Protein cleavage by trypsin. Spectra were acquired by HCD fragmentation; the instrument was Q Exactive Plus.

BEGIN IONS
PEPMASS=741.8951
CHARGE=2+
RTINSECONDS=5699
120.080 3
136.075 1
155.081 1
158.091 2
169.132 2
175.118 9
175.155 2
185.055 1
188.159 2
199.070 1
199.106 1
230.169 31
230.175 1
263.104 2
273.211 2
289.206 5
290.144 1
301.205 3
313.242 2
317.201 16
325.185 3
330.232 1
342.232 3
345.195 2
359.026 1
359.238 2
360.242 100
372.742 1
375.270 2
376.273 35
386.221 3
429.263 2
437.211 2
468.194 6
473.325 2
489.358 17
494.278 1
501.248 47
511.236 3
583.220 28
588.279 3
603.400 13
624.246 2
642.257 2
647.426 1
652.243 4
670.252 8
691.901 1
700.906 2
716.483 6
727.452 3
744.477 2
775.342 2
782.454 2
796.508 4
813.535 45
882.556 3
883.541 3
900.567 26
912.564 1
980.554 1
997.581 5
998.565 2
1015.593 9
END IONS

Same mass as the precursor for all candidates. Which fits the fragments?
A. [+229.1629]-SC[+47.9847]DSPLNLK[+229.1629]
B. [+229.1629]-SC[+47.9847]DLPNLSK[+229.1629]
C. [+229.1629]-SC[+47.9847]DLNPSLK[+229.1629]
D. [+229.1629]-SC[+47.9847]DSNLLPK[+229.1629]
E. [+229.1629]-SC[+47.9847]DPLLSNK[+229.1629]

[+229.1629]-SC[+47.9847]DSPLNLK[+229.1629] (A).

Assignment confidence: 90%
Annotated peaks: 813.535 y5, 376.273 y1, 230.169 whole tag, 583.220 b3, 900.567 y6, 489.358 y2, 317.201 b1, 603.400 y3, 1015.593 y7, 670.252 b4, 716.483 y4, 468.194 b2, 289.206 a1, 997.581 y7-18, 652.243 b4-18, 796.508 y5-17, 883.541 y6-17, 882.556 y6-18, 325.185 PLN internal, 998.565 y7-17, 642.257 a4